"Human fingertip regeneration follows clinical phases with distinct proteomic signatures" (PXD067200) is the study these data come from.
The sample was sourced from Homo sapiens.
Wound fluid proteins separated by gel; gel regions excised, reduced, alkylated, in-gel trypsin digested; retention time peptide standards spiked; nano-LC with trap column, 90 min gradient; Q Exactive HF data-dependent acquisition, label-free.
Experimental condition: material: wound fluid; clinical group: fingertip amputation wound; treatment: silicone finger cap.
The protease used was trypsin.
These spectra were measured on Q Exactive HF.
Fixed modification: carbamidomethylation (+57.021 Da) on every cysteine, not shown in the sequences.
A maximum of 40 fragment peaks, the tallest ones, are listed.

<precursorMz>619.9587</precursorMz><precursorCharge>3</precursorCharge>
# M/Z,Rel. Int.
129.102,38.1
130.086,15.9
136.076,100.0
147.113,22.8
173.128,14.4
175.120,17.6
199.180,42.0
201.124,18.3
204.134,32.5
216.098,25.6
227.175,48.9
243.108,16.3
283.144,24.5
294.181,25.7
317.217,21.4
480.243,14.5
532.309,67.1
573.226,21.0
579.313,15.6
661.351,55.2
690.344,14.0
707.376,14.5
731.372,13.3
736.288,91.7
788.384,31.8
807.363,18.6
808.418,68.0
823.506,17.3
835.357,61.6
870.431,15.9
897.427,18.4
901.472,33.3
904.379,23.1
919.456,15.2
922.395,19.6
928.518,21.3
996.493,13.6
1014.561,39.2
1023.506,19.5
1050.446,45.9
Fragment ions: y1-H2O = 129.102, y1-NH3 = 130.086, imm. Y = 136.076, y1 = 147.113, y2 = 204.134, internal SQ = 216.098, y3 = 317.217, y6 = 532.309, b5 = 573.226, y7 = 661.351, b6 = 736.288, a7 = 807.363, y8 = 808.418, b7 = 835.357, b8-H2O = 904.379, y9-NH3 = 919.456, b8 = 922.395, y10 = 1023.506, b9 = 1050.446
Proposed sequence: [+42.0106]-DSGRDYVSQFEGSALGK (prob. 70%); another sequence or form (prob. 30%)
Measured neutral mass: 1856.854 Da